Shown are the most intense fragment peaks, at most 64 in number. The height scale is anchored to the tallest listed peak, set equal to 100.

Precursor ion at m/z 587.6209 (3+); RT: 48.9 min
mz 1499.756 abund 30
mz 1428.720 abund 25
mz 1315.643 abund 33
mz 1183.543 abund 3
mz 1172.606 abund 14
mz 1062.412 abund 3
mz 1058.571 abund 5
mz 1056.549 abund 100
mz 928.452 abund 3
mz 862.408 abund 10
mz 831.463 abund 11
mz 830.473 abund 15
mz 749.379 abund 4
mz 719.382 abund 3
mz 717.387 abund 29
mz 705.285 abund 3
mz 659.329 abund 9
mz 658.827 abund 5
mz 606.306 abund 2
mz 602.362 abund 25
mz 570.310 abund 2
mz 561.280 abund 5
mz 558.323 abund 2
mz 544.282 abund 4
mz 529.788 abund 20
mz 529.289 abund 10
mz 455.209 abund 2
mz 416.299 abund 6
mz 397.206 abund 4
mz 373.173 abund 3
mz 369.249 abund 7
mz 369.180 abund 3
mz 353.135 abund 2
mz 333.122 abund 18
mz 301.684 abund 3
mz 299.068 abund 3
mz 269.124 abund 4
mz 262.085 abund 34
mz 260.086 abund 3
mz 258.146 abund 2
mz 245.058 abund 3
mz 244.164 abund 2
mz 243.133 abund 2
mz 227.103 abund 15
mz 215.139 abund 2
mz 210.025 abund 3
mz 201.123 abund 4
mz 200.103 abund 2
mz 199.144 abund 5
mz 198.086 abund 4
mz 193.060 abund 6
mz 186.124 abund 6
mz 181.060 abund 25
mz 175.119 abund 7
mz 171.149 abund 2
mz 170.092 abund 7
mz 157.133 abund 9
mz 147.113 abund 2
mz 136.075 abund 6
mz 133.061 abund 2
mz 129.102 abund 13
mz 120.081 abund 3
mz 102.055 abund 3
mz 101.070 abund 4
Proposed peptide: NM[+15.9949]ALSGDPELDGEIRK 99%
Chemical formula: C72H121N21O28S; Precursor mass error: -0.1 ppm; Intensity explained: 46%; Bond coverage: 9 of 15; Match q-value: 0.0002; From protein: AT28824p (Pgm2a, Q86NU8); Taxon: Drosophila melanogaster; Precursor neutral mass: 1759.841 Da; Order taken from the database: N1-M2, S5-D7, P8-E9, G12-E13, I14-R15
Marked peaks: imm(E) 102.055, y_1-H2O 129.102, y_1 147.113, b_2-CH4SO 198.086, int(LS) 201.123, int(EL-CO) 215.139, int(PE) 227.103, int(EL) 243.133, b_2-NH3 245.058, int(LSG) 258.146, int(SGD) 260.086, b_2 262.085, b_3-CH4SO 269.124, y_5++ 301.684, b_3 333.122, int(LSGD) 373.173, y_3 416.299, y_5 602.362, b_7 705.285, y_6 717.387, y_7 830.473, y_12 1315.643, y_13 1428.720, y_14 1499.756

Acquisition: Derived from Drosophila melanogaster. Recorded for this sample: strain: w1118; material: sperm from seminal vesicles; time: 7 days old; medium: cornmeal medium. Proteins were subjected to digestion with trypsin. The mass spectrometer was Q Exactive.